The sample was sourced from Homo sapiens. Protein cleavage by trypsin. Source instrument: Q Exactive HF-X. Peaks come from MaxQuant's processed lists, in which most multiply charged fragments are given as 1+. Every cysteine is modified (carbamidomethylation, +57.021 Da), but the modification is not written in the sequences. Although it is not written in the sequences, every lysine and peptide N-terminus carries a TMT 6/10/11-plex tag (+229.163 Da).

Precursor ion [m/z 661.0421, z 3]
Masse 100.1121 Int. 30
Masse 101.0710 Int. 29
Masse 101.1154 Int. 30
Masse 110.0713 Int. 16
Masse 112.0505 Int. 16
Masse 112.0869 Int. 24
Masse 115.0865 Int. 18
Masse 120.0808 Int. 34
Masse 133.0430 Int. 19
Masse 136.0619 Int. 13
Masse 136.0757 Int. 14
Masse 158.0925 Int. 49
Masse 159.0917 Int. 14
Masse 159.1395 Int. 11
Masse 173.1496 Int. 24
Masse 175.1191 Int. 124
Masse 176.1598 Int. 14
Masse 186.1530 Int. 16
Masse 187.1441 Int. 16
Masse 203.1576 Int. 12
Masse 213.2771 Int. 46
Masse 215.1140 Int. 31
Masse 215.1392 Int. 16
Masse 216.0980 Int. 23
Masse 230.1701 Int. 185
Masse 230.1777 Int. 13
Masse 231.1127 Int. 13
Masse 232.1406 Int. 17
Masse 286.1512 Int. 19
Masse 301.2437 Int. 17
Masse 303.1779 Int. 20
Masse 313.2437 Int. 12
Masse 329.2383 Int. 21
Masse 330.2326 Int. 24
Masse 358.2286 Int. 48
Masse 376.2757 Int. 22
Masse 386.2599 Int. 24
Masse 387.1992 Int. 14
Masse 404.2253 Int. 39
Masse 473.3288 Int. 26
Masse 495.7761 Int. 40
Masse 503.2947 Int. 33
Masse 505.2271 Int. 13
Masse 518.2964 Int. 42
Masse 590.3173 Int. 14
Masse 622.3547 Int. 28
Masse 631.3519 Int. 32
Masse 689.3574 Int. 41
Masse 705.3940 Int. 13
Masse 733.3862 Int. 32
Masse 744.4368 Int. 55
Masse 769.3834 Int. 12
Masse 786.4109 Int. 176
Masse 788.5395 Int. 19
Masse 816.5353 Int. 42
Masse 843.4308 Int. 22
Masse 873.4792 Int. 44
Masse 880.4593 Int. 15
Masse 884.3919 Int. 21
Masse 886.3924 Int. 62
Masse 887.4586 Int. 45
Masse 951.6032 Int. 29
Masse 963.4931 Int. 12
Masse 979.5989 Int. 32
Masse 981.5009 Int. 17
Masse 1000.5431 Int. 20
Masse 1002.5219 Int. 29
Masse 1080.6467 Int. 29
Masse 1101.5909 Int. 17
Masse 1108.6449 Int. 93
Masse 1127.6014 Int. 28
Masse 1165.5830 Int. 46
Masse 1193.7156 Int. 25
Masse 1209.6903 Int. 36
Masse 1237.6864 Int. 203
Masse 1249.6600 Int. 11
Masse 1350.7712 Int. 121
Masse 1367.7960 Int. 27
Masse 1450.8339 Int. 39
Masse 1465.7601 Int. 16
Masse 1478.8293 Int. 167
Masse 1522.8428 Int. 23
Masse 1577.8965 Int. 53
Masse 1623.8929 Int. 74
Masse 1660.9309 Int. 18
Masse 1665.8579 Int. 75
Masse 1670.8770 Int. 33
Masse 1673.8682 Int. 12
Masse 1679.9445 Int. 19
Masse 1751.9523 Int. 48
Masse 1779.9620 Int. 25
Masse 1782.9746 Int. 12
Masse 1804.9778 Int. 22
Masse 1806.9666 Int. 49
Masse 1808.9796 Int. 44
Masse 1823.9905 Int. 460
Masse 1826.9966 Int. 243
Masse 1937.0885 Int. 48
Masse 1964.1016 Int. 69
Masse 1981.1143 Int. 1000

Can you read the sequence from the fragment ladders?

Precursor m/z 661.0421 at 3+ works out to 1980.104 Da neutral mass.

y series (read from the C-terminus; start 19.018, water plus a proton):
y1 175.1191: +156.1013 = R
y2 232.1406: +57.0215 = G
y3 303.1779: +71.0373 = A
y4 404.2253: +101.0474 = T
y5 503.2947: +99.0694 = V
y6 631.3519: +128.0572 = Q
y7 744.4368: +113.0849 = L/I
y8 873.4792: +129.0424 = E
y9 1002.5219: +129.0427 = E
y10 1165.5830: +163.0611 = Y
y11 1522.8428: +357.2598 = K(+229.16)
y12 1623.8929: +101.0501 = T
From the final y ion to the whole peptide (MH+): 357.22 = Q with the terminal +229.16

In the b series, reading runs from the N-terminus and begins at a proton (1.007):
b1 358.2286: +357.2213 = Q with the terminal +229.16
b3 816.5353: +458.3067 = a gap that fits K(+229.16) + T (order open)
b4 979.5989: +163.0636 = Y
b5 1108.6449: +129.0460 = E
b6 1237.6864: +129.0415 = E
b7 1350.7712: +113.0848 = L/I
b8 1478.8293: +128.0581 = Q
b9 1577.8965: +99.0672 = V

The matched peptide is QTKYEELQVTAGR, calculated mass 1980.105 Da. The ladders do not distinguish L from I.

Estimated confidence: 0.99
Labelled peaks:
  175.12 y1 +R
  232.14 y2 +G
  303.18 y3 +A
  404.23 y4 +T
  503.29 y5 +V
  631.35 y6 +Q
  744.44 y7 +L
  873.48 y8 +E
  1002.52 y9 +E
  1165.58 y10 +Y
  1522.84 y11 +K
  1623.89 y12 +T
  358.23 b1 +Q
  816.54 b3 +TK
  979.60 b4 +Y
  1108.64 b5 +E
  1237.69 b6 +E
  1350.77 b7 +L
  1478.83 b8 +Q
  1577.90 b9 +V
  158.09 y1-NH3
  215.11 y2-NH3
  286.15 y3-NH3
  387.20 y4-NH3
  1660.93 b10-H2O
  330.23 a1
  788.54 a3
  951.60 a4
  1080.65 a5
  1209.69 a6
  1450.83 a8
  1981.11 precursor
  101.07 Imm-Q
  112.09 Imm-R-NH3
  136.08 Imm-Y
  230.17 intact tag